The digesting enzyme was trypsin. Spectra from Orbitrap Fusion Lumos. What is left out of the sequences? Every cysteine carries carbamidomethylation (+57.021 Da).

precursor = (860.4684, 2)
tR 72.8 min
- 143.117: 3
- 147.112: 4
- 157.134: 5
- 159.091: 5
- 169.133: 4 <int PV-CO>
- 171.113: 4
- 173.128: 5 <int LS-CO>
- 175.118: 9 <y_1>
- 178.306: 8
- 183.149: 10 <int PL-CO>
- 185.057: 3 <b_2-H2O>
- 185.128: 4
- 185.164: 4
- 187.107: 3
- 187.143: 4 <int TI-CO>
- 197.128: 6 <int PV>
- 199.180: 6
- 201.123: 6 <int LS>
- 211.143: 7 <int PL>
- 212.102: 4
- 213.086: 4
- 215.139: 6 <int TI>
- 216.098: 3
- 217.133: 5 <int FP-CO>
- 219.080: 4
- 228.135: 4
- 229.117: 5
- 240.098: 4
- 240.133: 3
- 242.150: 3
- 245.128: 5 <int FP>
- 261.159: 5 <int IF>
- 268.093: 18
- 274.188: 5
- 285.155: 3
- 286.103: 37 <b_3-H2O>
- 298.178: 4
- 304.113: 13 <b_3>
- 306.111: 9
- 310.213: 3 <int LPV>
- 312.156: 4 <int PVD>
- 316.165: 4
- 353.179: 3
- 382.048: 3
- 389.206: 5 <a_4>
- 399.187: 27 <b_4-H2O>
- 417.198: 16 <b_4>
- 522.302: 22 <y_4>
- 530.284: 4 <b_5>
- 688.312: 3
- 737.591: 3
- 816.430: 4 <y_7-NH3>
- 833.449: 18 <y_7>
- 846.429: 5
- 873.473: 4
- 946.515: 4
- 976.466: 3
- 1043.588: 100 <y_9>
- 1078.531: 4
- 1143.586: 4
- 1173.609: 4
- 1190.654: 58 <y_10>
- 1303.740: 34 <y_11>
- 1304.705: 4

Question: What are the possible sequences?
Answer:
  N(deam)STIIFPLPVDFLSR - 0.98

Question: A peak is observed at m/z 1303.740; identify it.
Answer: m/z 1303.740 = y_11; the last 11 residues (IFPLPVDFLSR), charge 1+.

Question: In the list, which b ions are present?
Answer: b3, b4 and b5.

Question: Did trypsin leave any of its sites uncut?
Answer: Count: 0.

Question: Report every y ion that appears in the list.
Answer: y1, y4, y7, y9, y10 and y11.